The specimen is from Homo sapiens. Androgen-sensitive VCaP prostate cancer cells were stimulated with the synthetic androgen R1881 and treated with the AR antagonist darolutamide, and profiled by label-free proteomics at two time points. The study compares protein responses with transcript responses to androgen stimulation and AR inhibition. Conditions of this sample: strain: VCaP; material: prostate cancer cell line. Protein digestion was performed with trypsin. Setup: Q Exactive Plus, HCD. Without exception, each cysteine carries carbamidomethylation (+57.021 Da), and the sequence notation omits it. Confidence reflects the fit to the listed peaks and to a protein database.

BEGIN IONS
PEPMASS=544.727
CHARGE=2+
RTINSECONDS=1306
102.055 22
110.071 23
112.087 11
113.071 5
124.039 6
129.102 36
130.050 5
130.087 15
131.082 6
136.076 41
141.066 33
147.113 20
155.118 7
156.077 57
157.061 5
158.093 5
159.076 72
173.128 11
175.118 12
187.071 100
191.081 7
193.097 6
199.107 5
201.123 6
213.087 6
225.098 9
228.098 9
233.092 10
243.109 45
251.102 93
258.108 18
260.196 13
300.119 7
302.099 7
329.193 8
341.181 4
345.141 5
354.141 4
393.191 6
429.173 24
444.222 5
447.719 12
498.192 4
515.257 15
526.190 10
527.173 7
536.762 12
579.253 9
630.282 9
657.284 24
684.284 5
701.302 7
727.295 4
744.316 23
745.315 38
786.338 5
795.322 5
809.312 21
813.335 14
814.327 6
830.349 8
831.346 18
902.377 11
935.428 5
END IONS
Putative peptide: GEASSLN[Deamidated]GESH, 98%
Theoretical neutral mass: 1087.4418 Da
Protein: YY1-associated factor 2 (YAF2, Q8IY57)
Position in protein: 170-180
Taxon: Homo sapiens
Order not shown by the fragments: G1-E2, L6-N7, G8-E9
Peak annotations:
156.08: y1
243.11: y2
429.17: y4
657.28: y6
744.32: y7
831.35: y8
902.38: y9
187.07: b2
258.11: b3
345.14: b4
225.10: y2-H2O
354.14: y3-H2O
526.19: y5-H2O
527.17: y5-NH3
727.30: y7-NH3
813.34: y8-H2O
814.33: y8-NH3
159.08: a2
173.13: int SL-CO
201.12: int SL
302.10: int N[Deamidated]GE
102.06: Imm-E
110.07: Imm-H